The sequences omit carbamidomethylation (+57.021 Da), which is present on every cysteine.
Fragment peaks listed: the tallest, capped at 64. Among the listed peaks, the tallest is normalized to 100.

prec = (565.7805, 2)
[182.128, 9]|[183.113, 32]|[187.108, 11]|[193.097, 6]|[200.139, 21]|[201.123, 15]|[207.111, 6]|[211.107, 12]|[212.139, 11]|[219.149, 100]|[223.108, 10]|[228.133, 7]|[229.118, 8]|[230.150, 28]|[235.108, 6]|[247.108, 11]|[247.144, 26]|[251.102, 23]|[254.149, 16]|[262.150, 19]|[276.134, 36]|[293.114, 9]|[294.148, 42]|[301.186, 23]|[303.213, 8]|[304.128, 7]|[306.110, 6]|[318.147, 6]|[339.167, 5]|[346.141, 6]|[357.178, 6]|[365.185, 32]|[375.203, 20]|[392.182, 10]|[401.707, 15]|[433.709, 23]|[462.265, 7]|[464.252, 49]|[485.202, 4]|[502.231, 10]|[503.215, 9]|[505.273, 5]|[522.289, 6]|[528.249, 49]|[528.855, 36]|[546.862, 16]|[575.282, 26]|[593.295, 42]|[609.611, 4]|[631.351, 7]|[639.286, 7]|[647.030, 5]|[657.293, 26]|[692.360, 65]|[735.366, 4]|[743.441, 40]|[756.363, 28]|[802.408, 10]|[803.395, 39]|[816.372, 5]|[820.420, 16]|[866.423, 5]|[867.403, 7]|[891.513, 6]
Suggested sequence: VFQVEYAM[+15.9949]K
Assignment confidence: 0.99
Molecular formula: C52H79N11O15S; Calculated monoisotopic mass: 1129.5478 Da; Backbone bonds with an ion: 6 of 8; Order not shown by the fragments: V1-F2, M8-K9
Assigned peaks:
* 294.148 = y2
* 365.185 = y3
* 528.249 = y4
* 657.293 = y5
* 756.363 = y6
* 247.144 = b2
* 375.203 = b3
* 230.150 = y2-CH4SO
* 301.186 = y3-CH4SO
* 464.252 = y4-CH4SO
* 593.295 = y5-CH4SO
* 639.286 = y5-H2O
* 692.360 = y6-CH4SO
* 820.420 = y7-CH4SO
* 433.709 = y7-H2O 2+
* 219.149 = a2
* 339.167 = int(QVE-H2O)
* 357.178 = int(QVE)
* 392.182 = int(VEY)

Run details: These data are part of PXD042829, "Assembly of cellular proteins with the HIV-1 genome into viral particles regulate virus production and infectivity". The sample was taken from Homo sapiens. The sample: strain: SupT1; material: Flag immunoprecipitate from cell lysate. The proteins were cleaved with trypsin. Tandem mass spectra were obtained on Q Exactive. Fragment m/z values are singly charged equivalents where a charge could be assigned, and as recorded otherwise.